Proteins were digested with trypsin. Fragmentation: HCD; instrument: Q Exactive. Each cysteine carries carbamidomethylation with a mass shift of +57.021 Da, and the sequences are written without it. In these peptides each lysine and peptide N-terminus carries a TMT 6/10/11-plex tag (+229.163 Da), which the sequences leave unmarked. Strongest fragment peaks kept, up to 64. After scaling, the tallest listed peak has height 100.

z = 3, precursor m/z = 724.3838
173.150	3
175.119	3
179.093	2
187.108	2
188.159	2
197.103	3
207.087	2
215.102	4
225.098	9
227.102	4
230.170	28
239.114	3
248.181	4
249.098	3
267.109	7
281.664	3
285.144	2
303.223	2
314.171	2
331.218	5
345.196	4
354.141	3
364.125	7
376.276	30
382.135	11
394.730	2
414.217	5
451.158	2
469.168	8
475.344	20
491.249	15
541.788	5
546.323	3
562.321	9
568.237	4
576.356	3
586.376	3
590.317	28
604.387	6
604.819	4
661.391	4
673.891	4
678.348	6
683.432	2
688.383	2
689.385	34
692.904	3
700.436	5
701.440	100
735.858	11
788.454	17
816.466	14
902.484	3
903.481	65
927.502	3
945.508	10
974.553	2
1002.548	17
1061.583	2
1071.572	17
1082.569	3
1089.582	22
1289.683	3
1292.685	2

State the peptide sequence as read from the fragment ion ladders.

Precursor at m/z 724.3838 and 3+, hence neutral mass 2170.130 Da.

y series, read from the C-terminus, beginning at water plus a proton (19.018):
y1 376.276: +357.258 = K(+229.16)
y2 475.344: +99.068 = V
y3 604.387: +129.043 = E
y4 701.440: +97.053 = P
y5 816.466: +115.026 = D
y6 945.508: +129.042 = E
y7 1082.569: +137.061 = H
Subtracting the last y ion from MH+: 1088.57 = residues not identified by this step

With a proton (1.007) as the starting point, the b ladder from the N-terminus reads:
b1 331.218: +330.211 = T with the terminal +229.16
b2 491.249: +160.031 = C(+57.02)
b3 590.317: +99.068 = V
b4 689.385: +99.068 = V
b5 788.454: +99.069 = V
b6 903.481: +115.027 = D
b7 1002.548: +99.067 = V
b8 1089.582: +87.034 = S

Result: TCVVVDVSHEDPEVK, 2170.135 Da (calculated).

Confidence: 0.99
Peak annotations:
* 376.28 = y1
* 475.34 = y2
* 604.39 = y3
* 701.44 = y4
* 816.47 = y5
* 945.51 = y6
* 1082.57 = y7
* 541.79 = y7 2+
* 331.22 = b1
* 491.25 = b2
* 590.32 = b3
* 689.39 = b4
* 788.45 = b5
* 903.48 = b6
* 1002.55 = b7
* 1089.58 = b8
* 678.35 = b10 2+
* 735.86 = b11 2+
* 586.38 = y3-H2O
* 683.43 = y4-H2O
* 927.50 = y6-H2O
* 1071.57 = b8-H2O
* 604.82 = b9-H2O 2+
* 303.22 = a1
* 562.32 = a3
* 661.39 = a4
* 974.55 = a7
* 1061.58 = a8
* 187.11 = internal VS
* 197.10 = internal SH-CO
* 207.09 = internal SH-H2O
* 215.10 = internal VD
* 225.10 = internal SH
* 227.10 = internal PE
* 239.11 = internal HE-CO
* 249.10 = internal HE-H2O
* 267.11 = internal HE
* 314.17 = internal VVD
* 354.14 = internal SHE
* 364.13 = internal HED-H2O
* 382.14 = internal HED
* 469.17 = internal SHED
* 230.17 = tag ion